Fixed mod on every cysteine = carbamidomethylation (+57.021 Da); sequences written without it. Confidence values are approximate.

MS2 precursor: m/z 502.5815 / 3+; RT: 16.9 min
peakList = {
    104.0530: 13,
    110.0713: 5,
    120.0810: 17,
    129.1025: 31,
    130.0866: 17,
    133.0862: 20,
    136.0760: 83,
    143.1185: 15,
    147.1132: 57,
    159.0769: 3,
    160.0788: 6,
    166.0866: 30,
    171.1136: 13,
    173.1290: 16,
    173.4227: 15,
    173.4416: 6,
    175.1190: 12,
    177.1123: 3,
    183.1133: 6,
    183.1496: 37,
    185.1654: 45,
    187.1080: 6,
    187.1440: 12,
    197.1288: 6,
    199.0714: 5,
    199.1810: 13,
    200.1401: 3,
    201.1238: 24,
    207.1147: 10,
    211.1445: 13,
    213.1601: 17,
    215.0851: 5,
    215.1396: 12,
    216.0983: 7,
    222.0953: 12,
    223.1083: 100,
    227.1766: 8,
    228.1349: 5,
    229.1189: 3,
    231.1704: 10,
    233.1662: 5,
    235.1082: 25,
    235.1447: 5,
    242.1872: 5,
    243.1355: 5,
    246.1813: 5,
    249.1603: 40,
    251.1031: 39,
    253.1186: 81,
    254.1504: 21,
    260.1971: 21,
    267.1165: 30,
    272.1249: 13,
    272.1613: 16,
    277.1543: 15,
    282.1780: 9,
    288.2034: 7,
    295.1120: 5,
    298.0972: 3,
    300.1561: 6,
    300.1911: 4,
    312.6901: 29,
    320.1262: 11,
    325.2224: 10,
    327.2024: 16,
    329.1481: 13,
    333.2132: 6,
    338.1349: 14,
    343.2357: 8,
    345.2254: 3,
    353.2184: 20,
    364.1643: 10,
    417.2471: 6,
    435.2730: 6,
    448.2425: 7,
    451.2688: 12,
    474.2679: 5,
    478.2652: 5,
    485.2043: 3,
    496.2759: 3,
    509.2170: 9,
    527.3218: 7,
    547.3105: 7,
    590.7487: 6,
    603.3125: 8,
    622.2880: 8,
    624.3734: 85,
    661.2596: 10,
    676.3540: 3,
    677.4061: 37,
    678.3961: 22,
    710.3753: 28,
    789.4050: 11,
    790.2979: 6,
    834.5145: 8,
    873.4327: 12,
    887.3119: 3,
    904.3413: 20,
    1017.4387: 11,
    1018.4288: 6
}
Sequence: VILYLNECHCGK (99%)
Molecular formula: C65H104N18O19S2; Theoretical neutral mass: 1504.7167 Da; Cleavages seen: 8 of 11; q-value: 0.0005; Order taken from the database: V1-I2, C8-H9, C10-G11
Explained peaks: Imm-H 110.0713; y1-H2O 129.1025; y1-NH3 130.0866; Imm-Y 136.0760; y1 147.1132; a2 185.1654; y2-NH3 187.1080; b2 213.1601; y3 364.1643; y8++ 509.2170; y9++ 590.7487; y5 661.2596; y6 790.2979; y7-NH3 887.3119; y7 904.3413

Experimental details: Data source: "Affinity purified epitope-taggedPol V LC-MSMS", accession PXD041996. Sample source (organism): Arabidopsis thaliana. Experimental condition: strain: T87 cell line; material: cultured cells; genotype: stably expressing 3xFLAG-10xHis-NRPE1 and GFP; extract: anti-FLAG affinity purified Pol V complex; medium: JPL3 medium. The protease here was trypsin. Peptides were fragmented with HCD and the spectra were recorded on Q Exactive.